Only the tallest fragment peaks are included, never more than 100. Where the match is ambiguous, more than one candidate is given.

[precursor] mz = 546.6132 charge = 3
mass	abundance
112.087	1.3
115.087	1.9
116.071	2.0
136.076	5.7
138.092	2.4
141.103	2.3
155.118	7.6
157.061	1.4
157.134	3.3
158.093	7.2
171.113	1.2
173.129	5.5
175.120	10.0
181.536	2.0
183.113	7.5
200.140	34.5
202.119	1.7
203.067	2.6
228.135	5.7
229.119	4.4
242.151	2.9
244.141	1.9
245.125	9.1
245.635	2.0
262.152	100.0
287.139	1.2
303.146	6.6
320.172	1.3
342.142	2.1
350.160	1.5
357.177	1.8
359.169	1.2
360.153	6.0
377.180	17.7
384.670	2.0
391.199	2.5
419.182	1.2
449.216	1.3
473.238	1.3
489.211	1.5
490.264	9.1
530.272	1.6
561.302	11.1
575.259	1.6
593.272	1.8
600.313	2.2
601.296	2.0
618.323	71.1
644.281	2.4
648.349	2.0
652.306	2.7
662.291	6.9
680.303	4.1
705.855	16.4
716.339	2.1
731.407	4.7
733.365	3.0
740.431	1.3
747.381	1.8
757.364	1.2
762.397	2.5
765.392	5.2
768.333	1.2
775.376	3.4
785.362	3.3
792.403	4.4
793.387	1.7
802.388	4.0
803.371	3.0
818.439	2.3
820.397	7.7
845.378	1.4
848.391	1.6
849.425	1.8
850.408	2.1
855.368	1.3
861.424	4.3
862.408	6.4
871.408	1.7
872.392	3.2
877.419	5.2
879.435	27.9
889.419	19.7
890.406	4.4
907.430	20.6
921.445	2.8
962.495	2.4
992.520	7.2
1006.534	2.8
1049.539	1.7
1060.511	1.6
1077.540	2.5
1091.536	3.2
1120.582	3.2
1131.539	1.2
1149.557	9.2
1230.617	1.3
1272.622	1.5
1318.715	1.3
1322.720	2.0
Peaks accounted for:
175.12: y1 +R
262.15: y2 +S
377.18: y3 +D
490.26: y4 +I
245.64: y4^2+
561.30: y5 +A
618.32: y6 +G
731.41: y7 +I
818.44: y8 +S
962.50: y10 +GS
1091.54: y11 +E
705.86: y13^2+ +YR
762.40: y14^2+ +L
228.14: b2 +NL
391.20: b3 +Y
733.37: b6 +REG
820.40: b7 +S
907.43: b8 +S
1077.54: b10 +IG
158.09: y1-NH3
244.14: y2-H2O
245.13: y2-NH3
359.17: y3-H2O
360.15: y3-NH3
473.24: y4-NH3
600.31: y6-H2O
601.30: y6-NH3
1230.62: y12-NH3
530.27: b4-NH3
716.34: b6-NH3
802.39: b7-H2O
803.37: b7-NH3
889.42: b8-H2O
890.41: b8-NH3
1060.51: b10-NH3
1131.54: b11-NH3
200.14: a2
792.40: a7
879.44: a8
1049.54: a10
171.11: IG internal
203.07: DS internal
229.12: ID internal
242.15: IGA internal
320.17: YR internal
357.18: GAID internal
449.22: YRE internal
112.09: imm(R-NH3)
136.08: imm(Y)
Possible sequences:
1) NLYREGSSIGAIDSR 0.99
Mods: none; Error: +0.5 ppm; Matched intensity: 75%; Backbone bonds with an ion: 14 of 14; Measured neutral mass: 1636.818 Da

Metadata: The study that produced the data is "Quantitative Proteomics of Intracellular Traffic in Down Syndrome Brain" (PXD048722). Biological source: Mus musculus. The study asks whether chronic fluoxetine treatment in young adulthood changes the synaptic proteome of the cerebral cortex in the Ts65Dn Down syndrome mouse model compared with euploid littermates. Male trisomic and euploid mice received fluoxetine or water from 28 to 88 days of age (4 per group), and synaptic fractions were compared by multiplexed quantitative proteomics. Proteolysis was carried out with trypsin. For these measurements the instrument was Orbitrap Fusion.